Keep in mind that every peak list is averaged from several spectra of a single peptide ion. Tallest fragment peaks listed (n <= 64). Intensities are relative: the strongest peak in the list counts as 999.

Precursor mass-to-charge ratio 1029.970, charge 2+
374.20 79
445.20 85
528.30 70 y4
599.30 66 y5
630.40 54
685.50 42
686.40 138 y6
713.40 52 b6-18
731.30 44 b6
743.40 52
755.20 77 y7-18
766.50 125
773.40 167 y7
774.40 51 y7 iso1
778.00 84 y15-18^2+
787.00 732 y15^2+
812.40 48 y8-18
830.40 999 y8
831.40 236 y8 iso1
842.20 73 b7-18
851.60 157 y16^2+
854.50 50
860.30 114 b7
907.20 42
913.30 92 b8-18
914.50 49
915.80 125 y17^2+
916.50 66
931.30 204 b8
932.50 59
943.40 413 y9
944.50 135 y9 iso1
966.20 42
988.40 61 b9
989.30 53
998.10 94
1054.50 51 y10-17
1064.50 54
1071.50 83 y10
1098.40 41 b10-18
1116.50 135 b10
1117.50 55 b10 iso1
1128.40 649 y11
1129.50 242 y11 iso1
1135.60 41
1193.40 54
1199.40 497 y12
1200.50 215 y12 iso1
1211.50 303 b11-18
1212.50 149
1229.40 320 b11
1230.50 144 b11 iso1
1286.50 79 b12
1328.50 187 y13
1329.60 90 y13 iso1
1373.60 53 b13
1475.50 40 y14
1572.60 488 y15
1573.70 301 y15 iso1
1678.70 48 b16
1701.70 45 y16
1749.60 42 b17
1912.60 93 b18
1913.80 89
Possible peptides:
1. EVEEPFEAGQIGSSAM[+15.9949]AYK - almost certain, 99%
Intensity explained: 87% | Species: Schizosaccharomyces pombe | Stretches of unproven order: E1-V2

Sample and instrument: Source organism: Schizosaccharomyces pombe. Fragmentation was done with CID. Fragment masses are of low resolution, good to about 0.5 m/z.